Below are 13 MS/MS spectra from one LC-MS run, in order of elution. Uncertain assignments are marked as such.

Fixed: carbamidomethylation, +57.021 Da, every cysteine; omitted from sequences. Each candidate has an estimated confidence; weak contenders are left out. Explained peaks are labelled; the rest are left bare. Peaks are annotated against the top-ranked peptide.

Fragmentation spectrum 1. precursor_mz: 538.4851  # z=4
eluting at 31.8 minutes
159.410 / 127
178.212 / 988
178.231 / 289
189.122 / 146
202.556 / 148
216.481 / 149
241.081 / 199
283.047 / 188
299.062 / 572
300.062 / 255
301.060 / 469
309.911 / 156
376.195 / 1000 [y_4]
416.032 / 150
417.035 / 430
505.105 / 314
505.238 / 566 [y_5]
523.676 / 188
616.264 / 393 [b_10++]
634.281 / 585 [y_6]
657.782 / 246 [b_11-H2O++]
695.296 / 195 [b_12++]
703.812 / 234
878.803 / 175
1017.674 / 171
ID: EK[GG]EGSRGEEDTGQEEGGSR - 90%
PTMs: a diglycine remnant of ubiquitin on K2; Protein match: E3 ubiquitin-protein ligase HUWE1 (HUWE1, Q7Z6Z7); Location: 1294-1312

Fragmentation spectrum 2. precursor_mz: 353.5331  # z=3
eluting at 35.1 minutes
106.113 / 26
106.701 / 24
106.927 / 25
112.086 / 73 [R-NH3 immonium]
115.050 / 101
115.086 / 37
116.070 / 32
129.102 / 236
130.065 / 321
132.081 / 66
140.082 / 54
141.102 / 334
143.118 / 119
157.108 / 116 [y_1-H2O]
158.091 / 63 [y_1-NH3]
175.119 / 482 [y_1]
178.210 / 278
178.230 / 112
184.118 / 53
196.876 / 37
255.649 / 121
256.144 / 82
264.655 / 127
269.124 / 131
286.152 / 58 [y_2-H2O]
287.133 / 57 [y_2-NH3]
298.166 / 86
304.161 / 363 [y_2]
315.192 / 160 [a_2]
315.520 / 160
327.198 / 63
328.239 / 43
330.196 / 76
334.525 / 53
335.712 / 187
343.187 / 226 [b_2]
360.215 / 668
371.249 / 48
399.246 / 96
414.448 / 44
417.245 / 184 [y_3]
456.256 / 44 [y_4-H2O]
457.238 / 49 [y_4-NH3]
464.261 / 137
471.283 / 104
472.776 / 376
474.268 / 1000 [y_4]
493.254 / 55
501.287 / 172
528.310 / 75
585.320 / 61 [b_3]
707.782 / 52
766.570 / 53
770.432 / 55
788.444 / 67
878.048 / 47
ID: RWK[GG]GLER - 99%
PTMs: a diglycine remnant of ubiquitin on K3; Protein match: E3 ubiquitin-protein ligase RNF213 (RNF213, Q63HN8); Location: 4493-4499

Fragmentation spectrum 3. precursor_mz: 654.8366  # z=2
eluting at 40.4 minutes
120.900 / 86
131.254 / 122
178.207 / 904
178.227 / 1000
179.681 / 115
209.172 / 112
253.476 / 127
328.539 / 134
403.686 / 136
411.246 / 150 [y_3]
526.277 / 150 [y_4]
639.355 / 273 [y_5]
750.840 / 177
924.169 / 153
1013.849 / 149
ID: [Gln->pyro-Glu]-QTQSK[GG]IDVHR - 90%
PTMs: cyclisation to pyroglutamate on the N-terminus and a diglycine remnant of ubiquitin on K5

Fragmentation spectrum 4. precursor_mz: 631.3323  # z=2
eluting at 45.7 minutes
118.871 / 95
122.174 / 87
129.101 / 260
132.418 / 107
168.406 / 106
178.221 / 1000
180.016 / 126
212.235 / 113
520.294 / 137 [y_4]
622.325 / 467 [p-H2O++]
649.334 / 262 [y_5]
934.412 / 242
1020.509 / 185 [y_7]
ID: QLEK[GG]ETLMR - 90%
PTMs: a diglycine remnant of ubiquitin on K4; Protein match: Lamin-B2 (LMNB2, Q03252); Location: 197-205

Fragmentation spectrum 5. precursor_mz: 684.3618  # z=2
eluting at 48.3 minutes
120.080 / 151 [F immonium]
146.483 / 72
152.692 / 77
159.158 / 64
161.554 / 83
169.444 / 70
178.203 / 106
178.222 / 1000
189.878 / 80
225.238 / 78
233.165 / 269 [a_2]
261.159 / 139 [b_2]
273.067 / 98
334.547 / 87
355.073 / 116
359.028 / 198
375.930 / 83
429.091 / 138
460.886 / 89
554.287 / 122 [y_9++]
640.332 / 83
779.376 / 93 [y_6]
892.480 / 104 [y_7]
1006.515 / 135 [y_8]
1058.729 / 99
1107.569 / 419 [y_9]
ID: LFTNLK[GG]DTSSK - 80% or LFTNLKDTSSK[GG] - 5%
Protein match: Cyclin-G-associated kinase (GAK, O14976); Location: 385-395

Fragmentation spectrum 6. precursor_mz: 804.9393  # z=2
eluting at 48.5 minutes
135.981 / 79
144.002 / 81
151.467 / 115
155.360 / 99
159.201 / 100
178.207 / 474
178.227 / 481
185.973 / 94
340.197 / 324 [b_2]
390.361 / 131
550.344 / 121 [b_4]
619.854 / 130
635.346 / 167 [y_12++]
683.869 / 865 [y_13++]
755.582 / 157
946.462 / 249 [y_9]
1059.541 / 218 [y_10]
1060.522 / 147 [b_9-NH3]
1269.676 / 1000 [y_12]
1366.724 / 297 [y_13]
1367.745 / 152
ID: K[GG]PPLLNNADSVQAK - 90%
PTMs: a diglycine remnant of ubiquitin on K1; Protein match: Poly [ADP-ribose] polymerase 1 (PARP1, P09874); Location: 748-761

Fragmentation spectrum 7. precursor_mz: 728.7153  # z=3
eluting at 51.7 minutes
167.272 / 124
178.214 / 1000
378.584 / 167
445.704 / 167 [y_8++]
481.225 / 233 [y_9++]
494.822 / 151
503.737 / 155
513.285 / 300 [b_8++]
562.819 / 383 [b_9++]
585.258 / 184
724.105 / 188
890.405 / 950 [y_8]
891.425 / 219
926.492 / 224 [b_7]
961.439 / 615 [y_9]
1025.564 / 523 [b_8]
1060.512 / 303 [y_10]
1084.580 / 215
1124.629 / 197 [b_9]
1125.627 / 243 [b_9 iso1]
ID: K[GG]PKLSEEVVVAPNQESGMK - 45% or KPK[GG]LSEEVVVAPNQESGMK - 45%
Protein match: Zinc finger CCCH domain-containing protein 14 (ZC3H14, Q6PJT7); Location: 471-489

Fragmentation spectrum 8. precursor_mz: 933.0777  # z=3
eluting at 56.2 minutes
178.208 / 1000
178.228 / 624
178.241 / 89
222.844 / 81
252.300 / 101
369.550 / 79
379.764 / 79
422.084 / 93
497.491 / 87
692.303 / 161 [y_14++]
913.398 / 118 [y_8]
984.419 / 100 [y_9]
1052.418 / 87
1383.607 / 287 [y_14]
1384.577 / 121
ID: WSAEASGK[GG]PSPSDPGSGTATMMNSSSR - 60% or none of these - 40%

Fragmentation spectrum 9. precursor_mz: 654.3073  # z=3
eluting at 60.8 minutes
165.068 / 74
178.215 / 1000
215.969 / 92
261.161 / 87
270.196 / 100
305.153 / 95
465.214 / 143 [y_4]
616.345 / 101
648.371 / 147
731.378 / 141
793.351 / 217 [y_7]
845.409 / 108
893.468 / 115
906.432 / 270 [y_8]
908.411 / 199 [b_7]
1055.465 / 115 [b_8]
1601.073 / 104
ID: K[GG]TSDFNTFLAQEGCTK - 90%
PTMs: a diglycine remnant of ubiquitin on K1; Protein match: Cysteine and histidine-rich domain-containing protein 1 (CHORDC1, Q9UHD1); Location: 198-213

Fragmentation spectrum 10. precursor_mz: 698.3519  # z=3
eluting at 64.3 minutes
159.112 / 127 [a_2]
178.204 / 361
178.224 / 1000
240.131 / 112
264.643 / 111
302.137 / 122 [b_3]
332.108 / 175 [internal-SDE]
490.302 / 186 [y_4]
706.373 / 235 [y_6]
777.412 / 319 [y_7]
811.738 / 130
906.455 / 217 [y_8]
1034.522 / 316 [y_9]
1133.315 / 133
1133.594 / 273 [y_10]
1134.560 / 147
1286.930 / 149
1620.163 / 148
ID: VSDESLSK[GG]VQEAESPVFK - 90%
PTMs: a diglycine remnant of ubiquitin on K8; Protein match: Sodium-dependent phosphate transporter 2 (SLC20A2, Q08357); Location: 255-272

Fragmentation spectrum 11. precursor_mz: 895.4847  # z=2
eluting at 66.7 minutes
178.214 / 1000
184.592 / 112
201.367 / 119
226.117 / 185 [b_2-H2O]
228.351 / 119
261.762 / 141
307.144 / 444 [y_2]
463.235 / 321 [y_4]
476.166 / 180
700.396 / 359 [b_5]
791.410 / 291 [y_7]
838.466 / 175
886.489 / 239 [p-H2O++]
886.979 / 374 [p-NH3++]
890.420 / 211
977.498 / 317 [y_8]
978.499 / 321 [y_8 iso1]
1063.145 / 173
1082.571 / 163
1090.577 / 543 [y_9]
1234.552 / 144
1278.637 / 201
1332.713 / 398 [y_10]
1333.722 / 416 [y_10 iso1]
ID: DKTIK[GG]LWNTLGVCK - 90%
PTMs: a diglycine remnant of ubiquitin on K5; Protein match: Small ribosomal subunit protein RACK1 (RACK1, P63244); Location: 126-139

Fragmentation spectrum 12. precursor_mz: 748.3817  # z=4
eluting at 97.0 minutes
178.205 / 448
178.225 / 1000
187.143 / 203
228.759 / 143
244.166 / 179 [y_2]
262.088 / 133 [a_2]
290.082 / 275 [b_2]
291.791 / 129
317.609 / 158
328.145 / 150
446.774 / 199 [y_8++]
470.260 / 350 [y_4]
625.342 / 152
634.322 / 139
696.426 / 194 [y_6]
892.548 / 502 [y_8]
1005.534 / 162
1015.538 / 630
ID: CEMPELVQHK[GG]LDDIFEPVLIPEPK - 60% or none of these - 40%

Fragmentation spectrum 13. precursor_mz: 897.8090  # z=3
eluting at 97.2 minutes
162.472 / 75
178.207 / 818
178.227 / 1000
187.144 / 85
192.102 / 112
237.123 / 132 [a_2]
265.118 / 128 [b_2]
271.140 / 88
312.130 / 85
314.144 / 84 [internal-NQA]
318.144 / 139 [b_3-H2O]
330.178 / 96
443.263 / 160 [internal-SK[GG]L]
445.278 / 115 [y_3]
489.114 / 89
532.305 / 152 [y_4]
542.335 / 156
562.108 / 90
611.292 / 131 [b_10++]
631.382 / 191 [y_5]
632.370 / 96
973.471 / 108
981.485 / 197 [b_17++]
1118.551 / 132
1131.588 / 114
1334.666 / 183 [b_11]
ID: YTALDKWTNQLNSLNQAVVSK[GG]LA - 90%
PTMs: a diglycine remnant of ubiquitin on K21; Protein match: COP9 signalosome complex subunit 2 (COPS2, P61201); Location: 421-443

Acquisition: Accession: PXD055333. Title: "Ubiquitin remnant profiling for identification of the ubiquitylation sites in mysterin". The sample was taken from Homo sapiens. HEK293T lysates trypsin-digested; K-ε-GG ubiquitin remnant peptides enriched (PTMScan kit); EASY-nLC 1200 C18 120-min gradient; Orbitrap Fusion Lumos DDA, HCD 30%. Protease: trypsin. How were the spectra acquired? On Orbitrap Fusion Lumos, using HCD.